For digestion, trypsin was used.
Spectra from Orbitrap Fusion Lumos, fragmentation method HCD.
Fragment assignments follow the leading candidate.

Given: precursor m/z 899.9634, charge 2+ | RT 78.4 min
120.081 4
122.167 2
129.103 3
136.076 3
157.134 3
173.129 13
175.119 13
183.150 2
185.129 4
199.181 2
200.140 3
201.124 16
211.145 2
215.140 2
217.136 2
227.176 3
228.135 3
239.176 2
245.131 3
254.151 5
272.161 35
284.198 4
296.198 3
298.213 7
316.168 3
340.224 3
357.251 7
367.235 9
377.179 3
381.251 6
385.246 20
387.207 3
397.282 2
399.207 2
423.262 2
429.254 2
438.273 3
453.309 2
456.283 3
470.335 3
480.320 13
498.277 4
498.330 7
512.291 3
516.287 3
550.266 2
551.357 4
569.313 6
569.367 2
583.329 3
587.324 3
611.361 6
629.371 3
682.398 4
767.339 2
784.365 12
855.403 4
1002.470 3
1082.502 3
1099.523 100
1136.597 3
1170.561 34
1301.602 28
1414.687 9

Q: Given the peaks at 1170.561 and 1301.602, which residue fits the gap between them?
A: Gap of 131.041 observed, consistent with residue mass 131.040 for methionine (M).

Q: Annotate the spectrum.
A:
175.119 → y1 +R
377.179 → y3 +SD
784.365 → y6 +PFY
855.403 → y7 +A
1002.470 → y8 +F
1099.523 → y9 +P
550.266 → y9++
1170.561 → y10 +A
1301.602 → y11 +M
1414.687 → y12 +L
201.124 → b2 +TV
272.161 → b3 +A
385.246 → b4 +L
498.330 → b5 +L
629.371 → b6 +M
767.339 → y6-NH3
1082.502 → y9-NH3
254.151 → b3-H2O
367.235 → b4-H2O
480.320 → b5-H2O
611.361 → b6-H2O
682.398 → b7-H2O
173.129 → a2
357.251 → a4
470.335 → a5
157.134 → internal-AL-CO
185.129 → internal-AL
199.181 → internal-LL-CO
217.136 → internal-LM-CO
227.176 → internal-LL
245.131 → internal-LM
284.198 → internal-VAL
298.213 → internal-ALL
316.168 → internal-LMA
387.207 → internal-APFA
397.282 → internal-VALL
429.254 → internal-ALLM
120.081 → Imm-F
136.076 → Imm-Y

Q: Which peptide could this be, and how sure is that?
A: {"TVALLMAPFAPFYSDR": "99%"}

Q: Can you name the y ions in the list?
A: y1, y3, y6, y7, y8, y9, y10, y11 and y12.

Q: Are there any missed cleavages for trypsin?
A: No site was missed.

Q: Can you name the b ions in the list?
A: b2, b3, b4, b5 and b6.